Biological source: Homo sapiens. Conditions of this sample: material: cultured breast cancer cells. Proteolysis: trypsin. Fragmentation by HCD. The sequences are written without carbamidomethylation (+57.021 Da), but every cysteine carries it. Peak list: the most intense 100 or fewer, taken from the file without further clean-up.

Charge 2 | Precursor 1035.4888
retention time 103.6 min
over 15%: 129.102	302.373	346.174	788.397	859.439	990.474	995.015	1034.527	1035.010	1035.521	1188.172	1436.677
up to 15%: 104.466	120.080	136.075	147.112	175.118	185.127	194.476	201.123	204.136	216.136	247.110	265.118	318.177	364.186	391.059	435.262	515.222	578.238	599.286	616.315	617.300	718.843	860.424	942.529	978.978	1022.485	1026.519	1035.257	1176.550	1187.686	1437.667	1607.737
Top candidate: YTVVGNPYWMAPEMLNGK
Estimated probability: 90%
Mods: none
Chemical formula: C95H140N22O26S2
Mass error: -5.8 ppm
Protein: LIM domain kinase 2 (LIMK2, P53671)
Protein positions: 504-521
Taxon: Homo sapiens
Measured neutral mass: 2068.963 Da
Order not shown by the fragments: Y1-T2, G5-N6, P7-Y8, P12-L15
Peaks accounted for: 129.102 -> y1-H2O, 136.075 -> Imm-Y, 147.112 -> y1, 201.123 -> internal-TV, 204.136 -> y2, 247.110 -> b2-H2O, 265.118 -> b2, 318.177 -> y3, 346.174 -> b3-H2O, 364.186 -> b3, 616.315 -> b6-H2O, 617.300 -> b6-NH3, 718.843 -> y12²⁺, 788.397 -> y7, 859.439 -> y8, 990.474 -> y9, 1176.550 -> y10, 1436.677 -> y12, 1607.737 -> y14